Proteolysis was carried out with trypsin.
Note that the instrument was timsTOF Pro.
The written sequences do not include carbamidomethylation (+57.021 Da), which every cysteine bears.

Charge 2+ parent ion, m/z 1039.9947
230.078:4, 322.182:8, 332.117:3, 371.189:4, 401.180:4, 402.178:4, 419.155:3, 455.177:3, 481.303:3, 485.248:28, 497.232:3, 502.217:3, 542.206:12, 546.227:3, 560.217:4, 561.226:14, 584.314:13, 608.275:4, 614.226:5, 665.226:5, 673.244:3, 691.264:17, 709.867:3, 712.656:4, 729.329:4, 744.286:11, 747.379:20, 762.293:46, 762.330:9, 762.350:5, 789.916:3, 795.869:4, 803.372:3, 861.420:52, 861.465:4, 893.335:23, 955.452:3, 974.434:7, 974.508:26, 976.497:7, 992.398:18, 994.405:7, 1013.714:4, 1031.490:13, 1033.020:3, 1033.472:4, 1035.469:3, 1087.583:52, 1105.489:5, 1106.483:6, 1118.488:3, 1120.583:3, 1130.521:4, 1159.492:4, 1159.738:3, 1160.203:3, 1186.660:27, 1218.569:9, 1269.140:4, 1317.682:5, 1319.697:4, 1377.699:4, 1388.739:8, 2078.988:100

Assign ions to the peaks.
322.182	y(2)
485.248	y(3)
584.314	y(4)
747.379	y(5)
861.420	y(6)
974.508	y(7)
1087.583	y(8)
1186.660	y(9)
1317.682	y(10)
1388.739	y(11)
560.217	b(5)
691.264	b(6)
762.293	b(7)
893.335	b(8)
992.398	b(9)
1105.489	b(10)
1218.569	b(11)
542.206	b(5)-H2O
673.244	b(6)-H2O
744.286	b(7)-H2O
1031.490	precursor-NH3(2+)
2078.988	precursor
419.155	int(SEMA)
1106.483	b(10) M+1

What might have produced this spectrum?
1. DLDSEMAMVLINYVYFR, secure

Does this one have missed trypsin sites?
There are none.

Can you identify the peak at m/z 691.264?
The peak at m/z 691.264 belongs to b(6), i.e. the first 6 residues (DLDSEM), charge 1+.